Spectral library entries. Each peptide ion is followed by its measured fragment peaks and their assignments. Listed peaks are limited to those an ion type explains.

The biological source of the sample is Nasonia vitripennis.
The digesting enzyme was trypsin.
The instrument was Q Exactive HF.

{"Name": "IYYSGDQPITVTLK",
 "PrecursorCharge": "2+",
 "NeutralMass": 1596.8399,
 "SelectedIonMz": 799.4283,
 "peakList": [[129.10,24,"y1-H2O+"],[130.09,6,"y1-NH3+"],[136.08,100,"Y immonium"],[147.11,15,"y1+"],[183.15,3,"internal-PI-CO"],[187.14,8,"internal-IT-CO"],[197.13,3,"internal-IT-H2O"],[201.12,7,"internal-TV"],[211.14,3,"internal-PI"],[215.14,4,"internal-IT"],[244.09,6,"internal-DQ"],[249.16,96,"a2+"],[260.20,6,"y2+"],[277.15,69,"b2+"],[299.14,17,"internal-YY-CO"],[327.13,6,"internal-YY"],[361.24,20,"y3+"],[388.14,7,"internal-SGDQ"],[423.15,8,"internal-YSGD"],[460.31,9,"y4+"],[561.36,20,"y5+"],[652.35,3,"y12-H2O++"],[661.35,4,"y12++"],[771.50,60,"y7+"],[882.53,13,"y8-NH3+"],[1014.59,9,"y9+"],[1071.60,31,"y10+"],[1138.53,11,"b10+"],[1158.63,55,"y11+"],[1303.69,4,"y12-H2O+"],[1321.70,42,"y12+"],[1484.76,5,"y13+"]]}
Conf.: very high, 99%